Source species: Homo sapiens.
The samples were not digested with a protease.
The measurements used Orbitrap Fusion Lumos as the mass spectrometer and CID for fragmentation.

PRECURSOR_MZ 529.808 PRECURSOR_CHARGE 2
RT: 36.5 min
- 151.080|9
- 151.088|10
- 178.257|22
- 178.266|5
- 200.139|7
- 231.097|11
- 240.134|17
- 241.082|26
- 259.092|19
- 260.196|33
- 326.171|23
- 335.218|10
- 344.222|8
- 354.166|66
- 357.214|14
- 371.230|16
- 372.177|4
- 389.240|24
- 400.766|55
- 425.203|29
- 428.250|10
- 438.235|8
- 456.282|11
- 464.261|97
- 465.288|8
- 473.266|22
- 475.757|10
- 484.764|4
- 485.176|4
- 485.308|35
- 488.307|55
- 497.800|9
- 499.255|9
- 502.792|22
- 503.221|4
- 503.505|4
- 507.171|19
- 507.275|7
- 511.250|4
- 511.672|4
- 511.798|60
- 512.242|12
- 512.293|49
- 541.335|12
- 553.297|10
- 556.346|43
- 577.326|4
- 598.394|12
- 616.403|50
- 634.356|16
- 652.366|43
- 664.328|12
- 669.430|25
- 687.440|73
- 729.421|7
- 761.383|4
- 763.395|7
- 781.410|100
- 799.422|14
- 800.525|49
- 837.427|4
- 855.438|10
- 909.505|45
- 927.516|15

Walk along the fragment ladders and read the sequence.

The precursor m/z of 529.808 at charge 2+ translates to a neutral mass of 1057.601 Da.

y series, C-terminal residue first, counted from water plus a proton (19.018):
y2 260.196: +241.178 = a gap that fits K + L/I (order open)
y3 389.240: +129.044 = E
y4 488.307: +99.067 = V
y5 616.403: +128.096 = K
y6 687.440: +71.037 = A
y7 800.525: +113.085 = L/I
Spacing between the final y ion and MH+: 258.08 = perhaps E + E

Reading from the N-terminal end, the b series starts at a proton (1.007):
b2 259.092: +258.085 = perhaps E + E
b3 372.177: +113.085 = L/I
b 799.422: +427.245 = residues not identified by this step
b 927.516: +128.094 = K
Last b ion to whole peptide (MH+, less water): 113.08 = L/I

Partial sequence: [gap 258.085]LAKVEKL. Leu and Ile weigh the same, so both are written L.

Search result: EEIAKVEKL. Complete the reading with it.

258.085 = EE (calculated 258.085)
The whole peptide comes to 1057.602 Da, against 1057.601 measured.

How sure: 99%
Assignments: 200.139 [internal AK], 231.097 [a2], 241.082 [b2-H2O], 259.092 [b2], 260.196 [y2], 335.218 [y6-H2O^2], 344.222 [y6^2], 354.166 [b3-H2O], 357.214 [internal KVE], 371.230 [y3-H2O], 372.177 [b3], 389.240 [y3], 400.766 [y7^2], 425.203 [b4-H2O], 428.250 [internal AKVE], 456.282 [y8-H2O^2], 464.261 [b8^2], 465.288 [y8^2], 485.308 [internal KVEK], 488.307 [y4], 553.297 [b5-H2O], 598.394 [y5-H2O], 616.403 [y5], 652.366 [b6-H2O], 669.430 [y6-H2O], 687.440 [y6], 781.410 [b7-H2O], 799.422 [b7], 800.525 [y7], 909.505 [b8-H2O], 927.516 [b8]